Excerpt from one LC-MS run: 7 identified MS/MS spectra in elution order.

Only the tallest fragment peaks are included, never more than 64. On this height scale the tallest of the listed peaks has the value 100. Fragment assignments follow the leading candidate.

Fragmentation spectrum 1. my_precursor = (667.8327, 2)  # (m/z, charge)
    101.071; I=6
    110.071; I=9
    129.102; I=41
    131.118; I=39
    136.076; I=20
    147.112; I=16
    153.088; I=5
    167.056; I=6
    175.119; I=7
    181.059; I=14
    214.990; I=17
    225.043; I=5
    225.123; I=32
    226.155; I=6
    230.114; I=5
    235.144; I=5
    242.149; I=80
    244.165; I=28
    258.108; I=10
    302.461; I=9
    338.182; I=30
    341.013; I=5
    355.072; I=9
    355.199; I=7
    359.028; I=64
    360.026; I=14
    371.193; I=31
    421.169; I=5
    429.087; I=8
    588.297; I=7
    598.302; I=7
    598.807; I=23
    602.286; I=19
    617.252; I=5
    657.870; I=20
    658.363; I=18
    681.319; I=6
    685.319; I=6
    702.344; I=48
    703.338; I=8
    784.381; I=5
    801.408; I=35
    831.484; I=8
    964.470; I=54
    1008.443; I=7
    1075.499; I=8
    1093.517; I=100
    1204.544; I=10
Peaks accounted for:
- 147.112: y_1 +K
- 244.165: y_2 +P
- 588.297: y_5 +SEQ
- 702.344: y_6 +N
- 801.408: y_7 +V
- 964.470: y_8 +Y
- 1093.517: y_9 +E
- 242.149: b_2 +IQ
- 371.193: b_3 +E
- 129.102: y_1-H2O
- 226.155: y_2-H2O
- 355.199: y_3-NH3
- 685.319: y_6-NH3
- 784.381: y_7-NH3
- 1075.499: y_9-H2O
- 1204.544: y_10-NH3
- 602.286: y_10-H2O^2
- 225.123: b_2-NH3
- 230.114: int(QE-CO)
- 258.108: int(QE)
- 421.169: int(QEY)
- 101.071: Imm-Q
- 136.076: Imm-Y
Best hit: IQEYVNSEQPK
Confidence: confident, 99%
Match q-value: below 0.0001
Taxon: Nasonia vitripennis

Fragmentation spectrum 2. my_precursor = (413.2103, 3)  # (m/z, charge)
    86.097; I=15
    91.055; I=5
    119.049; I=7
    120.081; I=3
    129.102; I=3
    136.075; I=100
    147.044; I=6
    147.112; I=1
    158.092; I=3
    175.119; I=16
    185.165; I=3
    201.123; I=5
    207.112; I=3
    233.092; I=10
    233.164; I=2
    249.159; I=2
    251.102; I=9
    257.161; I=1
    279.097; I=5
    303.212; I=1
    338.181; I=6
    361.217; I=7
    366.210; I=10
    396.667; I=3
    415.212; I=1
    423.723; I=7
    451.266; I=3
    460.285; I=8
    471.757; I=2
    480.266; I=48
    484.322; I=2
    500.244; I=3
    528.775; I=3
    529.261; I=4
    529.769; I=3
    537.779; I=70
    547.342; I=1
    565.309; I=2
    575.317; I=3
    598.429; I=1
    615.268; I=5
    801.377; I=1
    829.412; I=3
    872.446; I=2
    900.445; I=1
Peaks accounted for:
- 175.119: y_1 +R
- 361.217: y_3 +SV
- 460.285: y_4 +V
- 575.317: y_5 +D
- 366.210: y_6^2 +R
- 423.723: y_7^2 +D
- 480.266: y_8^2 +L
- 537.779: y_9^2 +D
- 279.097: b_2 +YD
- 158.092: y_1-NH3
- 257.161: y_2-NH3
- 829.412: y_7-NH3
- 415.212: y_7-NH3^2
- 471.757: y_8-NH3^2
- 528.775: y_9-H2O^2
- 529.261: y_9-NH3^2
- 251.102: a_2
- 500.244: int(DLDR)
- 86.097: Imm-L/I
- 136.075: Imm-Y
Best hit: YDLDRDVSVR
Confidence: confident, 99%
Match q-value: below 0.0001
Taxon: Nasonia vitripennis

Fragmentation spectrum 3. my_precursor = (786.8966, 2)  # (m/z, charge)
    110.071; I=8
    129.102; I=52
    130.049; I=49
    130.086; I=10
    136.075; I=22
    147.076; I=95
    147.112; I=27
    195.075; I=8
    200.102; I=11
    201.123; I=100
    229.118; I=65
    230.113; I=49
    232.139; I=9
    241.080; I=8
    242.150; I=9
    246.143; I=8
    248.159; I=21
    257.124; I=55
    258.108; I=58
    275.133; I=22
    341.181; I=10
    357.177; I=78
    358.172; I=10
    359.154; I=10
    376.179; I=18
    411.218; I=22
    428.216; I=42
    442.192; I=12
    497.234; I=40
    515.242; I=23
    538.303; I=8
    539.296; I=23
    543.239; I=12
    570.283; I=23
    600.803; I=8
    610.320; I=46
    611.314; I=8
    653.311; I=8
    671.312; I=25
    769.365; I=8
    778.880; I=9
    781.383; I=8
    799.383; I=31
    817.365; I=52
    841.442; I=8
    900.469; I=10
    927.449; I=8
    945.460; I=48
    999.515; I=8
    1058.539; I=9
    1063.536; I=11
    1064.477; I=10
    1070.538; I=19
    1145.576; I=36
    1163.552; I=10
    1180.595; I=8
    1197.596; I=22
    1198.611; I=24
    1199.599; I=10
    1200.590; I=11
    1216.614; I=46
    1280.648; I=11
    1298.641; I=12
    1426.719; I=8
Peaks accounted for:
- 147.076: y_1 +Q
- 275.133: y_2 +Q
- 376.179: y_3 +T
- 817.365: y_7
- 945.460: y_8 +K
- 1058.539: y_9 +I
- 1145.576: y_10 +S
- 1216.614: y_11 +A
- 229.118: b_2 +DL
- 357.177: b_3 +Q
- 428.216: b_4 +A
- 515.242: b_5 +S
- 1197.596: b_11
- 1298.641: b_12 +T
- 1426.719: b_13 +Q
- 130.049: y_1-NH3
- 257.124: y_2-H2O
- 258.108: y_2-NH3
- 358.172: y_3-H2O
- 359.154: y_3-NH3
- 927.449: y_8-H2O
- 1198.611: y_11-H2O
- 1199.599: y_11-NH3
- 497.234: b_5-H2O
- 610.320: b_6-H2O
- 611.314: b_6-NH3
- 1180.595: b_11-NH3
- 1280.648: b_12-H2O
- 201.123: a_2
- 200.102: int(QA)
- 230.113: int(TQ)
- 242.150: int(LQ)
- 341.181: int(KPD)
- 442.192: int(PDTQ)
- 543.239: int(PDTQT)
Best hit: DLQASIKPDTQTQQ
Confidence: confident, 99%
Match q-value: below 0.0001
Taxon: Nasonia vitripennis

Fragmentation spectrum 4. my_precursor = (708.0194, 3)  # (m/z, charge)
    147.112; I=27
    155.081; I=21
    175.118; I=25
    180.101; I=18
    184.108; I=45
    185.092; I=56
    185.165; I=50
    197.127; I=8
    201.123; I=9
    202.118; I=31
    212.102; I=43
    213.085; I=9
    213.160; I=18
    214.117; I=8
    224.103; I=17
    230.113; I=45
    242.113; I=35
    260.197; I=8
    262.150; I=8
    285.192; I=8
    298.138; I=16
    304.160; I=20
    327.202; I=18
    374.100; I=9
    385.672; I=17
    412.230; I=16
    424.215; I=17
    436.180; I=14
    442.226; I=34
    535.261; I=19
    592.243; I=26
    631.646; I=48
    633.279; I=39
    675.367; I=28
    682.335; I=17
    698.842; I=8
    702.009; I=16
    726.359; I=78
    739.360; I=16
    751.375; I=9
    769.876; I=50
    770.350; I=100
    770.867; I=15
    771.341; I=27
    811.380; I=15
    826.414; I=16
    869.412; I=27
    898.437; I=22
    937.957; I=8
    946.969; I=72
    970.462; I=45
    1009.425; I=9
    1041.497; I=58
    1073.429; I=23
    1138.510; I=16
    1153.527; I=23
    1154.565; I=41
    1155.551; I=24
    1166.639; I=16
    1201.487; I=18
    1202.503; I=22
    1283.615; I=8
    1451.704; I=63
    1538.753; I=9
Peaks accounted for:
- 175.118: y_1 +R
- 304.160: y_2 +E
- 633.279: y_5 +AEE
- 770.350: y_6 +H
- 385.672: y_6^2
- 869.412: y_7 +V
- 970.462: y_8 +T
- 1041.497: y_9 +A
- 1154.565: y_10 +L
- 1283.615: y_11 +E
- 1451.704: y_13 +PA
- 726.359: y_13^2
- 1538.753: y_14 +S
- 769.876: y_14^2
- 826.414: y_15^2 +L
- 898.437: y_17^2 +GS
- 946.969: y_18^2 +P
- 631.646: y_18^3
- 230.113: b_2 +QT
- 937.957: y_18-H2O^2
- 212.102: b_2-H2O
- 213.085: b_2-NH3
- 751.375: b_8-NH3
- 202.118: a_2
- 702.009: precursor-H2O^3
- 155.081: int(PG)
- 185.092: int(SP)
- 201.123: int(SL)
- 224.103: int(PGS-H2O)
- 242.113: int(PGS)
- 298.138: int(PAE)
- 442.226: int(PGSLS)
Best hit: QTPGSLSPAELATVHAEEER
Confidence: confident, 98%
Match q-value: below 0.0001
Taxon: Nasonia vitripennis

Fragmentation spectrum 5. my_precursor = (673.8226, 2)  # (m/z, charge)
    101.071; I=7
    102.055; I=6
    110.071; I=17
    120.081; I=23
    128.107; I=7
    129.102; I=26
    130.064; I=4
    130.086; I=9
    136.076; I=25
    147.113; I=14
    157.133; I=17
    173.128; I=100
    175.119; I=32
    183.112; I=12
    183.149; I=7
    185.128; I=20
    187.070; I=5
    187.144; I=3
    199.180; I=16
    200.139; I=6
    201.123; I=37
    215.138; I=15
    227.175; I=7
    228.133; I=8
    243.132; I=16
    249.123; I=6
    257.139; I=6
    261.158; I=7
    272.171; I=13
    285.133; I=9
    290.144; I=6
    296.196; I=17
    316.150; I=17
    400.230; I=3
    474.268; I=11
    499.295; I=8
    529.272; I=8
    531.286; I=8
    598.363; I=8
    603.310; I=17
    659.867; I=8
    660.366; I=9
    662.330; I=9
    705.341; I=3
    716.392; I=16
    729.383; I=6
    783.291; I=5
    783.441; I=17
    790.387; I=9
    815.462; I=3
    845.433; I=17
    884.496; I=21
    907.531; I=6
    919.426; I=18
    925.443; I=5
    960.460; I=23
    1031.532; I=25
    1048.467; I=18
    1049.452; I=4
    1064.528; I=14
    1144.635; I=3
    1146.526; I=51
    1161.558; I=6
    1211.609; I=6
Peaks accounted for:
- 175.119: y_1 +R
- 290.144: y_2 +D
- 474.268: y_4 +AI
- 603.310: y_5 +E
- 716.392: y_6 +L
- 845.433: y_7 +E
- 960.460: y_8 +D
- 1146.526: y_10 +DA
- 201.123: b_2 +SI
- 316.150: b_3 +D
- 183.112: b_2-H2O
- 173.128: a_2
- 102.055: Imm-E
Best hit: SIDADELEAIDR
Confidence: confident, 99%
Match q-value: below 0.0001
Taxon: Nasonia vitripennis
Probable second peptide in the scan: LALEEQMDQLR (2+), giving b_2 185.128, y_4 531.286, y_5 662.330, y_6 790.387, y_7 919.426, y_8 1048.467, y_9 1161.558

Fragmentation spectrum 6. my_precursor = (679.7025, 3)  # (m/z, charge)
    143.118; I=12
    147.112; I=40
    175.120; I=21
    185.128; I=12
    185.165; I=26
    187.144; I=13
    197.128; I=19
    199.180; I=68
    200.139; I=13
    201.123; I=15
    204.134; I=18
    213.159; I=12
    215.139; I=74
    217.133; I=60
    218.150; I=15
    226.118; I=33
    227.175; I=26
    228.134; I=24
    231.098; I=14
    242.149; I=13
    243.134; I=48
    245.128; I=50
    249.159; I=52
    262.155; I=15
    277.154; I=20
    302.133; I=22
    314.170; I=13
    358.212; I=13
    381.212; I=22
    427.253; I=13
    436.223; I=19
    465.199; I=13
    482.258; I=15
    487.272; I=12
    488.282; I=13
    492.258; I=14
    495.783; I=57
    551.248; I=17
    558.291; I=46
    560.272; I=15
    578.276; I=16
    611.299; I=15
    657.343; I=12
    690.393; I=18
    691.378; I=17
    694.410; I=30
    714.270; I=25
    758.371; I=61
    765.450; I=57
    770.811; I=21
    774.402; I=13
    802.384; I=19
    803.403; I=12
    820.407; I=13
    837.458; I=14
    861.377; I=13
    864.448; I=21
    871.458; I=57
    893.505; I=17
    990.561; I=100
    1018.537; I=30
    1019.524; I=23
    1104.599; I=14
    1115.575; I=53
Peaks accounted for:
- 147.112: y_1 +K
- 218.150: y_2 +A
- 381.212: y_3 +Y
- 694.410: y_6 +SLL
- 765.450: y_7 +A
- 893.505: y_8 +Q
- 990.561: y_9 +P
- 495.783: y_9^2
- 1104.599: y_10 +N
- 277.154: b_2 +LY
- 578.276: b_5 +TEA
- 820.407: b_7 +IE
- 200.139: y_2-H2O
- 201.123: y_2-NH3
- 487.272: y_9-NH3^2
- 560.272: b_5-H2O
- 802.384: b_7-H2O
- 249.159: a_2
- 302.133: int(TEA)
- 314.170: int(EAI)
- 427.253: int(AIEL)
- 465.199: int(YTEA)
Best hit: LYTEAIELNPQASLLYAK
Confidence: confident, 99%
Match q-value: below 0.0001
Taxon: Nasonia vitripennis

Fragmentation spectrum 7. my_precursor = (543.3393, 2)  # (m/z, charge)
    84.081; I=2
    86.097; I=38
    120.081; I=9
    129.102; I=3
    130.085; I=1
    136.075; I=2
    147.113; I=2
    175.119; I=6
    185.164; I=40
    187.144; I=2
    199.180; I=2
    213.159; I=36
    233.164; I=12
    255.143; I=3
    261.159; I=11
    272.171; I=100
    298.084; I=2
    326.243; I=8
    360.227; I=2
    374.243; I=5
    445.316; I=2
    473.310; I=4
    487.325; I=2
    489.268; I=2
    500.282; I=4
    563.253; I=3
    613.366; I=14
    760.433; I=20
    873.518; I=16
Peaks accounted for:
- 175.119: y_1 +R
- 272.171: y_2 +P
- 500.282: y_4 +ID
- 613.366: y_5 +L
- 760.433: y_6 +F
- 873.518: y_7 +I
- 213.159: b_2 +LV
- 326.243: b_3 +I
- 473.310: b_4 +F
- 255.143: y_2-NH3
- 185.164: a_2
- 445.316: a_4
- 233.164: int(IF-CO)
- 261.159: int(IF)
- 360.227: int(VIF)
- 374.243: int(IFL)
- 487.325: int(IFLI)
- 489.268: int(FLID)
- 86.097: Imm-L/I
- 120.081: Imm-F
Best hit: LVIFLIDPR
Confidence: confident, 99%
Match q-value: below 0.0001
Taxon: Nasonia vitripennis

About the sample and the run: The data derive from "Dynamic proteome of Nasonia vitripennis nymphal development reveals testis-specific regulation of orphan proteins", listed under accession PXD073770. The sample was sourced from Nasonia vitripennis. Digestion: trypsin. Mass spectrometer used: Q Exactive HF.